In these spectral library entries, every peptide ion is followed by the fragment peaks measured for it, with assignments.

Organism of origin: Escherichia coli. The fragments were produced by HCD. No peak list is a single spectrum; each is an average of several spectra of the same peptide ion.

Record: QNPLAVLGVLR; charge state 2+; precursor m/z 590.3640
```text
937.6201	100 [y9]
86.0970	87 [immonium L/I]
727.4832	69 [y7]
656.4460	38 [y6]
557.3776	37 [y5]
198.0876	36
225.0985	36 [b2-H2O]
183.1494	34 [int. PL-CO]
120.0810	32
175.1192	31 [y1]
226.0824	28 [b2-NH3]
243.1091	26 [b2]
444.2933	25 [y4]
181.0610	24
323.1351	24 [b3-NH3]
229.1548	22
840.5696	21 [y8]
84.0450	20 [immonium Q-NH3]
197.1037	20
211.1444	20 [int. PL]
101.0713	17 [a1]
436.2198	17 [b4-NH3]
282.1814	16 [int. PLA]
136.0759	16
129.1025	14
581.3595	14 [p-H2O²⁺]
110.0716	13
209.0559	10
215.1390	10
104.0532	10
116.0709	9
507.2568	9 [b5-NH3]
115.0868	9
84.0814	9
201.1236	8
200.1395	8
271.1764	8 [y2-NH3]
381.2498	8 [int. PLAV]
147.1129	8
408.2249	8
197.1283	7
295.1405	7
169.1337	7
159.0917	7
215.1145	6 [a2]
102.0553	6
185.1650	6 [int. VL-CO]
143.1180	6
288.2030	6 [y2]
155.0815	5
157.1336	5 [int. LA-CO]
340.1612	5 [b3]
158.0923	5 [y1-NH3]
391.1974	5
509.3085	5
185.1285	5 [int. LA]
87.0558	5 [immonium N]
278.1139	5
353.2549	5
130.0653	4
1062.6302	4
228.1345	4
130.0865	4
213.1601	4 [int. VL]
```
Match probability: 99%